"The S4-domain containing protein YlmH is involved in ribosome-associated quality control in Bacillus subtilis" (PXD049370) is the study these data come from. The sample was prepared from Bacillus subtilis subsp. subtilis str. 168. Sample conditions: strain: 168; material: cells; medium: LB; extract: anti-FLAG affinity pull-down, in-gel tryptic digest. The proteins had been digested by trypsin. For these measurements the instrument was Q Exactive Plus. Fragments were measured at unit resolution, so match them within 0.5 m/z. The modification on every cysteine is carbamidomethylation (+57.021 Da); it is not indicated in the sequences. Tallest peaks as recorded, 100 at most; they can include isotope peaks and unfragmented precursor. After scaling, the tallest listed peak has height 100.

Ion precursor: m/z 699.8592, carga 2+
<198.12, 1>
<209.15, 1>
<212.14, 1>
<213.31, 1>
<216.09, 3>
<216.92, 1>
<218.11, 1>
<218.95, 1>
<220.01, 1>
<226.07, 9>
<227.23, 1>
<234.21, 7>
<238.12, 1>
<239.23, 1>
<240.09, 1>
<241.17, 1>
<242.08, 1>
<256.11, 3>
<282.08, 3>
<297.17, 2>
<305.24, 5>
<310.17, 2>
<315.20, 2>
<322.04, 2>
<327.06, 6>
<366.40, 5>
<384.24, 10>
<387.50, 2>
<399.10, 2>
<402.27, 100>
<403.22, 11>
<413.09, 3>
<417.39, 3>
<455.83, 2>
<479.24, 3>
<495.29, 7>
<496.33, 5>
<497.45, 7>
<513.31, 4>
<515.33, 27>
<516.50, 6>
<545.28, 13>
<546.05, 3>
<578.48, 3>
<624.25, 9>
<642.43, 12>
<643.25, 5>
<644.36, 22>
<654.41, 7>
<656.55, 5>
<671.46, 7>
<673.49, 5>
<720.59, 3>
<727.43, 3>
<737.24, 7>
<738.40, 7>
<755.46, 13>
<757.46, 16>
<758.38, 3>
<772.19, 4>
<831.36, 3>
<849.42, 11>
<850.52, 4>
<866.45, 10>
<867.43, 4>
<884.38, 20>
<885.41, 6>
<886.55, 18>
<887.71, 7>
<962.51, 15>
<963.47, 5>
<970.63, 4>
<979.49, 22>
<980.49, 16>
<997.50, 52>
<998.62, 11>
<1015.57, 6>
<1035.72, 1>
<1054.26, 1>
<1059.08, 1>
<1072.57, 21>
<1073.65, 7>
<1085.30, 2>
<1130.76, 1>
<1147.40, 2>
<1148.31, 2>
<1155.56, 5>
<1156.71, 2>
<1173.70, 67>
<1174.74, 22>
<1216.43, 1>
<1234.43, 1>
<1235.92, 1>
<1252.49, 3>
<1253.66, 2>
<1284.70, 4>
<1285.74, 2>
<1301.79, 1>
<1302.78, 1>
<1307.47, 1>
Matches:
#1 PQTGEEIEIPASK (99%)
Modifications: none; Theoretical neutral mass: 1397.7038 Da; Cleavages seen: 11 of 12; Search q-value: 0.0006; From protein: DNA-binding protein HU 1 (hbs, P08821); Position in protein: 63-75; Protein's organism: Bacillus subtilis; Precursor neutral mass: 1397.704 Da
Fragment annotation: y2 234.21, y3 305.24, y4 402.27, y5 515.33, y6 644.36, y7 757.46, y8 886.55, y9 1015.57, y10 1072.57, y11 1173.70, b2 226.07, b3 327.06, b4 384.24, b5 513.31, b7 755.46, b8 884.38, b9 997.50, b12 1252.49, y2-H2O 216.09, y11-H2O 1155.56, y12-NH3 1284.70, b3-NH3 310.17, b5-H2O 495.29, b6-H2O 624.25, b8-H2O 866.45, b9-H2O 979.49, a7 727.43, b6 or y12-H2O^2 642.43, y4 isotope 403.22, y5 isotope 516.50, y7 isotope 758.38, b8 isotope 885.41, y8 isotope 887.71, b9 isotope 998.62, y10 isotope 1073.65, y11-H2O isotope 1156.71, y11 isotope 1174.74, b12 isotope 1253.66, y12-NH3 isotope 1285.74